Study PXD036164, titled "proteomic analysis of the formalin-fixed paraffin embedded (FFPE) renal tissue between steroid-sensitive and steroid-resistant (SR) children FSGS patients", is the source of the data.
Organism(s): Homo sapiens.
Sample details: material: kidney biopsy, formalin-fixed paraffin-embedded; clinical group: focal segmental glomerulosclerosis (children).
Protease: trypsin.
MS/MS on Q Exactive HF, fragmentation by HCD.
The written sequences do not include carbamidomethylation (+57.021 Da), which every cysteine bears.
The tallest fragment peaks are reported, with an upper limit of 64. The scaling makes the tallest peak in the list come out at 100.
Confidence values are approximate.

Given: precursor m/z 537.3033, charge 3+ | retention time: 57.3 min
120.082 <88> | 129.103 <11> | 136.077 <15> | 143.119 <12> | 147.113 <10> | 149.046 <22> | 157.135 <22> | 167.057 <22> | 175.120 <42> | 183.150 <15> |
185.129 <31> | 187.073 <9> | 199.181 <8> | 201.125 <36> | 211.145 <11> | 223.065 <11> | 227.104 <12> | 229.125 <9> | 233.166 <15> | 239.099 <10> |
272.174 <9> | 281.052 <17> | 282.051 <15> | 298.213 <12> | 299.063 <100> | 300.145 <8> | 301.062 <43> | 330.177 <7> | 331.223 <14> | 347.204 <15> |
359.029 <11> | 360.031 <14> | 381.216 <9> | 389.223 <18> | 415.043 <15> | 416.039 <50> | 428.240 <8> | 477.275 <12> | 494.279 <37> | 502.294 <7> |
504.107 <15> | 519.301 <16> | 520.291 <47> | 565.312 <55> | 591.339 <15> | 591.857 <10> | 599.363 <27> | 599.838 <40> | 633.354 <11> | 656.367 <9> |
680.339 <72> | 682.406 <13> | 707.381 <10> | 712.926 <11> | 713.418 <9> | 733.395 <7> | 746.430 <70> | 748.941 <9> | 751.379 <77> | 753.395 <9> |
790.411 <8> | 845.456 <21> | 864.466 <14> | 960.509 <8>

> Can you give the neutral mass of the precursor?
A neutral mass of 1608.888 Da follows from (m/z − 1.00728) × 3.

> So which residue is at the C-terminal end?
It is arginine (R).

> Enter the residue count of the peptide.
It contains 14 residues.

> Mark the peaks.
{"y1 +R": 175.120, "y3 +TA": 347.204, "y4 +F": 494.279, "y5 +A": 565.312, "y6 +D": 680.339, "y7 +A": 751.379, "y8 +I": 864.466, "b3 +M(+15.99)KL": 389.223, "b5 +PI": 599.363, "b6 +F": 746.430, "y3-17": 330.177, "imm F": 120.082}

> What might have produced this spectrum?
- M(+15.99)KLPIFIADAFTAR, 0.99

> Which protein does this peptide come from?
Phenazine biosynthesis-like domain-containing protein (PBLD, P30039), residues 1 to 14.

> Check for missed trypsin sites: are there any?
Total missed: 1 (after K2).

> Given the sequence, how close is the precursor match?
The calculated m/z equals 537.2972; accordingly, the error equals +11.3 ppm.

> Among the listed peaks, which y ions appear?
y1, y3, y4, y5, y6, y7 and y8.